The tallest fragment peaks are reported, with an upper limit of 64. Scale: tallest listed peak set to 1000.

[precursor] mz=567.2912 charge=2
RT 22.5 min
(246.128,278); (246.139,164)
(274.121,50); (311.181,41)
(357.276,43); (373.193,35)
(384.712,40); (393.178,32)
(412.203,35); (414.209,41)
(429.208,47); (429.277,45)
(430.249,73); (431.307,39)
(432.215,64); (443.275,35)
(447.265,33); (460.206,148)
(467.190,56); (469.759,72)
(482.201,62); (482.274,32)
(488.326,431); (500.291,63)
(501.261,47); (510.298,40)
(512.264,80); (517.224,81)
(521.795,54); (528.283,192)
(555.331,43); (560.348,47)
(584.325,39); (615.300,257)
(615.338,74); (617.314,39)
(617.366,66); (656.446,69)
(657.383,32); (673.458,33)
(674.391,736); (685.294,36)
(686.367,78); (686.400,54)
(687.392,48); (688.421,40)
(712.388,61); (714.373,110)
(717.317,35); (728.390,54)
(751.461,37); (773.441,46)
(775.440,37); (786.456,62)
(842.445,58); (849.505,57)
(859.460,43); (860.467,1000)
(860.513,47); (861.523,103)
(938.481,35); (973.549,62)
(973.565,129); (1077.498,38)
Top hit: C(cam)LWGEGGKVK
Chance of being right: 0.99
Chemical formula: C50H80N14O14S
Calculated monoisotopic mass: 1132.5699 Da
Precursor error: -1.8 ppm
Backbone bonds with an ion: 6 of 9
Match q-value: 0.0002
Observed mass: 1132.568 Da
Residues whose order the peaks leave open: G7-K10
Identified fragments:
(246.128,278) = a2; (246.139,164) = unknown
(274.121,50) = b2; (311.181,41) = unknown
(357.276,43) = unknown; (373.193,35) = unknown
(384.712,40) = unknown; (393.178,32) = unknown
(412.203,35) = unknown; (414.209,41) = unknown
(429.208,47) = unknown; (429.277,45) = unknown
(430.249,73) = unknown; (431.307,39) = y4
(432.215,64) = a3; (443.275,35) = unknown
(447.265,33) = unknown; (460.206,148) = b3
(467.190,56) = unknown; (469.759,72) = unknown
(482.201,62) = unknown; (482.274,32) = unknown
(488.326,431) = y5; (500.291,63) = unknown
(501.261,47) = unknown; (510.298,40) = unknown
(512.264,80) = unknown; (517.224,81) = b4
(521.795,54) = unknown; (528.283,192) = unknown
(555.331,43) = unknown; (560.348,47) = unknown
(584.325,39) = unknown; (615.300,257) = unknown
(615.338,74) = unknown; (617.314,39) = unknown
(617.366,66) = y6; (656.446,69) = unknown
(657.383,32) = unknown; (673.458,33) = unknown
(674.391,736) = y7; (685.294,36) = b6-H2O
(686.367,78) = unknown; (686.400,54) = unknown
(687.392,48) = unknown; (688.421,40) = unknown
(712.388,61) = unknown; (714.373,110) = unknown
(717.317,35) = unknown; (728.390,54) = unknown
(751.461,37) = unknown; (773.441,46) = unknown
(775.440,37) = unknown; (786.456,62) = unknown
(842.445,58) = y8-H2O; (849.505,57) = unknown
(859.460,43) = unknown; (860.467,1000) = y8
(860.513,47) = unknown; (861.523,103) = unknown
(938.481,35) = unknown; (973.549,62) = y9
(973.565,129) = unknown; (1077.498,38) = unknown

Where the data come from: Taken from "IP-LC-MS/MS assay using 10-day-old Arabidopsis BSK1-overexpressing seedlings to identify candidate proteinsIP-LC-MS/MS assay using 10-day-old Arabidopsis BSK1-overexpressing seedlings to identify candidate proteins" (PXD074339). Sampled organism(s): Arabidopsis thaliana. The sample: material: seedlings; time: 10 days; extract: anti-GFP immunoprecipitation. The protease used was trypsin. The mass spectrometer used was timsTOF Pro, with CID as the fragmentation method.